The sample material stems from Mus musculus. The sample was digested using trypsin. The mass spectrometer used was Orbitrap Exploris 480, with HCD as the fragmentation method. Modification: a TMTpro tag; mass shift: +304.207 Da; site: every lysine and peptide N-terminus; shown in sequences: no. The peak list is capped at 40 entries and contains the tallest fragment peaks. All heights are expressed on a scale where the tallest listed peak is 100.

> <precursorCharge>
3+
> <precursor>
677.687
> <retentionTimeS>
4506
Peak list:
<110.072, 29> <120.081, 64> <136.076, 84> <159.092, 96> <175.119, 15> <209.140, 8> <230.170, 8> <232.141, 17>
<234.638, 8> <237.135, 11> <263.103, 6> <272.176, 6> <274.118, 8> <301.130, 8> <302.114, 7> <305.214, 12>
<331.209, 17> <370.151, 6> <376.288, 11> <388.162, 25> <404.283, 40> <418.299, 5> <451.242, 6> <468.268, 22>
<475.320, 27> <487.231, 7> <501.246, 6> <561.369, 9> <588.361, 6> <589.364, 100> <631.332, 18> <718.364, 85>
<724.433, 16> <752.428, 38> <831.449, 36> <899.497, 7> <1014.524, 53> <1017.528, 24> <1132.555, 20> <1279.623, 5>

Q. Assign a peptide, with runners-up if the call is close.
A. {"VANYFDWISYHVGR": "high"}

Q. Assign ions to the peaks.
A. b3 589.36; imm W 159.09; y6 718.36; imm Y 136.08; imm F 120.08; b6 1014.52; b1 404.28; b4 752.43; y7 831.45; imm H 110.07; b2 475.32; internal SYH 388.16; y8 1017.53; y4 468.27; y9 1132.56; y5 631.33; y2 232.14; y3 331.21; a4 724.43; y1 175.12; whole tag 305.21; a1 376.29; internal HV 237.14; a3 561.37; y4(2+) 234.64; internal HV-28 209.14; internal DW-28 274.12; internal YH 301.13; internal DW 302.11; b5 899.50; internal SYHV 487.23; y4-17 451.24; internal SYH-18 370.15; internal FD 263.10; internal ISYH 501.25; y10 1279.62